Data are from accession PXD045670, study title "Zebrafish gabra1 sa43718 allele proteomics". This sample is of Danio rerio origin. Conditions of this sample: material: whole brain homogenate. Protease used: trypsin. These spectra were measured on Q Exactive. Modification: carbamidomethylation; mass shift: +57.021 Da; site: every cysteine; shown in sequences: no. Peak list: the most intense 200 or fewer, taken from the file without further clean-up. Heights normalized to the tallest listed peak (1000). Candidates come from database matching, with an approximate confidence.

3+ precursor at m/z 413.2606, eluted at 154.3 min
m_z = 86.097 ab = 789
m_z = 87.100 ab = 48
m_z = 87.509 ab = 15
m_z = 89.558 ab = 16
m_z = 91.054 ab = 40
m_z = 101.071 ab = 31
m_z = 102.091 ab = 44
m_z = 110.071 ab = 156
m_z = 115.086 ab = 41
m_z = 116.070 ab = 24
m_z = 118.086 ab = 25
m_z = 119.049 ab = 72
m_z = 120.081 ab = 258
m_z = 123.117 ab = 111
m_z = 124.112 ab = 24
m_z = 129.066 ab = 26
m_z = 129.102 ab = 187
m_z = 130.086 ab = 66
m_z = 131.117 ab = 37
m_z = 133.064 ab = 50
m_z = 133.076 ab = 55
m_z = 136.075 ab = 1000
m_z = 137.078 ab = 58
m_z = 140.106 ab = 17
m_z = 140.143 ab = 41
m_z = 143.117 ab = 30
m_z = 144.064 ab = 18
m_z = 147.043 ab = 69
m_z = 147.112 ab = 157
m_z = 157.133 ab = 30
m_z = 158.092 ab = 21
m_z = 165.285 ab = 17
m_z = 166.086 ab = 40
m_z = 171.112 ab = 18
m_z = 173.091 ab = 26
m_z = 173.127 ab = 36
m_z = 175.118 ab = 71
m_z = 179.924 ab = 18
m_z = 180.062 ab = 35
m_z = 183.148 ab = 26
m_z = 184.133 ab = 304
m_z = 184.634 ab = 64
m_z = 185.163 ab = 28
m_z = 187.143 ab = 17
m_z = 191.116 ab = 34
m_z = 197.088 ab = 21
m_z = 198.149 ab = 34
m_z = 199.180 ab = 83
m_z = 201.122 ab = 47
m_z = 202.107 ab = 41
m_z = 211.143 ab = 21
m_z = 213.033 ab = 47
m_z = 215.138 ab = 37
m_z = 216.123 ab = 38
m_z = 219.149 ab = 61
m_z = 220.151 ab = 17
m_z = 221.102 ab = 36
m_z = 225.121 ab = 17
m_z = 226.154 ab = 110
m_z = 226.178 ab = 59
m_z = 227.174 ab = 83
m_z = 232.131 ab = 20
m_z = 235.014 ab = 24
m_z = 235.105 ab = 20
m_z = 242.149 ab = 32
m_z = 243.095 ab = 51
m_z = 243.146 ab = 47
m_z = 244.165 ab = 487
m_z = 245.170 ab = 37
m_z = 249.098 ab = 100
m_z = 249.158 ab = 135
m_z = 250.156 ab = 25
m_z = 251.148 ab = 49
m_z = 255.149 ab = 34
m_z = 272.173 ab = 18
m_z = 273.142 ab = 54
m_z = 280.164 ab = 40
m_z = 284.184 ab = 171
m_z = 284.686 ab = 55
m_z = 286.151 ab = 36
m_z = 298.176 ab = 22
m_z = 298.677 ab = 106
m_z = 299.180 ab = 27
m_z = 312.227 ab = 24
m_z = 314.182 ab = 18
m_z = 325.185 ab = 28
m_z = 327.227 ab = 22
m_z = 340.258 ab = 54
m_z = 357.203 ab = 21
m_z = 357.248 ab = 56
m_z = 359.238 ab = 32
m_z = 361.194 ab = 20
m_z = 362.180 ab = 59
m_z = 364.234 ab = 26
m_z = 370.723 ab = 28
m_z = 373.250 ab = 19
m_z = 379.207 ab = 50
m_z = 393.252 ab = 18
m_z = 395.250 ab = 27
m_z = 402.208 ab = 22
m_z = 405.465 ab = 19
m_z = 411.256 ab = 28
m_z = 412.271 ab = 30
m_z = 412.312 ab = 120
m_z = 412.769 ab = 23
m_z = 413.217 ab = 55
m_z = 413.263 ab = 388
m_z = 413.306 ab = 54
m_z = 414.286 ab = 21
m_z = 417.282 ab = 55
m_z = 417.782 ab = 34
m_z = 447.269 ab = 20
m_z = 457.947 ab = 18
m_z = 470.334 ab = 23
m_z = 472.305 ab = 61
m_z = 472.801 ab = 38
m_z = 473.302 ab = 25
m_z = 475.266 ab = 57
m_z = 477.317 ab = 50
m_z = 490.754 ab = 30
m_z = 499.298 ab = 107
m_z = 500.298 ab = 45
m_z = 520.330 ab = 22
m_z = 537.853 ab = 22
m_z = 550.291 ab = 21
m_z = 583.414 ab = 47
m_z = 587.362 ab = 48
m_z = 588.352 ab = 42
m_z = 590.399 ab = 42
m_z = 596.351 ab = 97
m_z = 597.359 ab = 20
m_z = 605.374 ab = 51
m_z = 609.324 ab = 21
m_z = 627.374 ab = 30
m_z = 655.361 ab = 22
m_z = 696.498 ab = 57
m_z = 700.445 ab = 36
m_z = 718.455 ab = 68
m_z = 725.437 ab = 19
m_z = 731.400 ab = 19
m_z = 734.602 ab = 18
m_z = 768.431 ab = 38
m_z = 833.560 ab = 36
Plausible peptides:
1. YLQHLLLLPK | 0.99
Chemical formula: C61H100N14O13; Calculated monoisotopic mass: 1236.7594 Da; Precursor mass error: +0.4 ppm; Share of listed intensity explained: 45%; Bonds covered: 8 of 9; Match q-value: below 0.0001; Organism: Danio rerio; Observed mass: 1236.760 Da
Matched peaks: Imm-L/I at 86.10, Imm-L/I 13C at 87.10, Imm-Q at 101.07, Imm-H at 110.07, y1-H2O at 129.10, y1-NH3 at 130.09, Imm-Y at 136.08, Imm-Y 13C at 137.08, y1 at 147.11, int. LP-CO at 183.15, int. LL-CO at 199.18, int. LP at 211.14, y2-H2O at 226.15, int. LL at 227.17, int. LQ at 242.15, y2 at 244.17, y2 13C at 245.17, a2 at 249.16, int. HL at 251.15, int. LLL at 340.26, y3 at 357.25, int. HLL at 364.23, int. LQH at 379.21, y7²⁺ at 417.28, y7²⁺ 13C at 417.78, y4 at 470.33, y8-NH3²⁺ at 472.80, y8-NH3²⁺ 13C at 473.30, int. HLLL at 477.32, y9²⁺ at 537.85, y5 at 583.41, y6 at 696.50, b6 at 768.43, y7 at 833.56